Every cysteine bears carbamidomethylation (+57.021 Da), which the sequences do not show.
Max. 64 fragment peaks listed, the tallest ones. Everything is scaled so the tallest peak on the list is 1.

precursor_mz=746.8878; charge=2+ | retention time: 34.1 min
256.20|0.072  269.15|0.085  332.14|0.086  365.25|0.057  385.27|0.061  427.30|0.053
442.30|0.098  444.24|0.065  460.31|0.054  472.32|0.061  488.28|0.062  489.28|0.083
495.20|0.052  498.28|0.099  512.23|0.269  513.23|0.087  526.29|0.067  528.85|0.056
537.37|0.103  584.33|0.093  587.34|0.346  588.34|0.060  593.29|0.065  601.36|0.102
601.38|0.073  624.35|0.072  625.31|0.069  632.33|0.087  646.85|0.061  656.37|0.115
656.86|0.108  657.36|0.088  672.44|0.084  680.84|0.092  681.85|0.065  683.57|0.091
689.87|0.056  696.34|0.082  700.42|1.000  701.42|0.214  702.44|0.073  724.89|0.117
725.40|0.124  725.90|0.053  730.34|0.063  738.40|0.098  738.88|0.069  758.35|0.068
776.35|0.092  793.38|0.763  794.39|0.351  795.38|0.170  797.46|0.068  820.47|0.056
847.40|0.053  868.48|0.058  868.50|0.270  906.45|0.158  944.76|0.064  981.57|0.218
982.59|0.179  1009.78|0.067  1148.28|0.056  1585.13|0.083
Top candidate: MKVEVLPALTDNY (near certain, 99%)
Modified residues: none
Precursor error: -2.2 ppm
Cleavages seen: 7 of 12
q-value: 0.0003
Protein match: Hydroxyacylglutathione hydrolase, mitochondrial (HAGH, Q16775)
Protein positions: 49-61
Protein's organism: Homo sapiens
Neutral mass: 1491.761 Da
Peptide ends: one end was not made by the enzyme
Order taken from the database: M1-E4, T10-N12
Assigned peaks:
- y4, 512.23
- y5, 625.31
- y6, 696.34
- y7, 793.38
- y8, 906.45
- b4, 488.28
- b5, 587.34
- b6, 700.42
- b7, 797.46
- b8, 868.50
- b9, 981.57
- b12 2+, 656.37
- y4-NH3, 495.20
- y7-NH3, 776.35
- a4, 460.31
- a6 or y12-H2O 2+, 672.44
- y4 isotope, 513.23
- b5 isotope, 588.34
- b6 isotope, 701.42
- y7 isotope, 794.39

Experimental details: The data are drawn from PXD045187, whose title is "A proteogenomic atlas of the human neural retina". Sample: Homo sapiens. Sample conditions: material: neural retina; clinical group: healthy (no visual impairment). The sample was digested using chymotrypsin. The data come from timsTOF Pro 2. Fragments were measured at unit resolution, so match them within 0.5 m/z.